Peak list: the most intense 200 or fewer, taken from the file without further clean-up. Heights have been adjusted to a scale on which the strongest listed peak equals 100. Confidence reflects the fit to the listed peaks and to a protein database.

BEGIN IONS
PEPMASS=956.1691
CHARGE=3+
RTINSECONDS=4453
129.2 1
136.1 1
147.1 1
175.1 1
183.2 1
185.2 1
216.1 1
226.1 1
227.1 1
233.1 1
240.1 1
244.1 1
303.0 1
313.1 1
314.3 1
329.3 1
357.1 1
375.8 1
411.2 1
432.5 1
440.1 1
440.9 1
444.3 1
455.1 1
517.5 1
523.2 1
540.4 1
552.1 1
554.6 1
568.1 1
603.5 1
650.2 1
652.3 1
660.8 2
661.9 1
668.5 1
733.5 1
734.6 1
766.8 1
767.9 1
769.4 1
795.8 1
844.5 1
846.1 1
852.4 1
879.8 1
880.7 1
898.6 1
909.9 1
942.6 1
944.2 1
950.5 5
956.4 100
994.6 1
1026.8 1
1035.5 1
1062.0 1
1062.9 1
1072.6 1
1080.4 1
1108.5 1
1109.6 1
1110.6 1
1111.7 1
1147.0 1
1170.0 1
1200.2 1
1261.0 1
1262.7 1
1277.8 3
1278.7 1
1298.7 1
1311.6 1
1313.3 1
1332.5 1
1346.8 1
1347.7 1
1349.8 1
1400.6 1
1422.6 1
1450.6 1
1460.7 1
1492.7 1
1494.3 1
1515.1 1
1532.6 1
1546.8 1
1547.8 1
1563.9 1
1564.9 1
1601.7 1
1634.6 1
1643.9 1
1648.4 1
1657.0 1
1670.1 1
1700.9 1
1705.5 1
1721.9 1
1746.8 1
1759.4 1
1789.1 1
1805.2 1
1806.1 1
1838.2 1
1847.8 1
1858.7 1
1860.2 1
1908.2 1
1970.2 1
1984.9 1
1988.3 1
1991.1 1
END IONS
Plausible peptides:
* VGRPSNIGQAQPIIDQLAEEARSFNR [90%]
Modifications: none; Elemental formula: C122H200N40O40; Theoretical neutral mass: 2865.4846 Da; Precursor mass error: +0.3 ppm; Share of listed intensity explained: 13%; Backbone bonds with an ion: 10 of 25; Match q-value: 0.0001; Observed mass: 2865.485 Da; Order taken from the database: V1-R3, P4-A10, I13-D15, Q16-L17, A18-E19, A21-R22, S23-N25
Identified fragments: 175.1 y1, 523.2 y4, 375.8 y6++, 440.1 y7++, 540.4 y9++, 660.8 y11++, 879.8 y15++, 944.2 y16++, 1277.8 y23++, 852.4 y23+++, 313.1 b3, 1108.5 b11, 603.5 b12++, 1546.8 b15, 994.6 b19++, 733.5 y6-NH3, 1657.0 b16-H2O, 129.2 a2, 950.5 parent-H2O+++, 1109.6 b11 iso1, 1547.8 b15 iso1

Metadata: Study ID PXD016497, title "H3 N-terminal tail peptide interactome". Derived from Xenopus laevis. Conditions of this sample: material: egg extract; extract: biotinylated H3.3 N-terminal tail peptide pull-down, streptavidin beads. The protease here was trypsin. Data were collected with HCD fragmentation on Orbitrap Fusion. Fragments were measured at unit resolution, so match them within 0.5 m/z.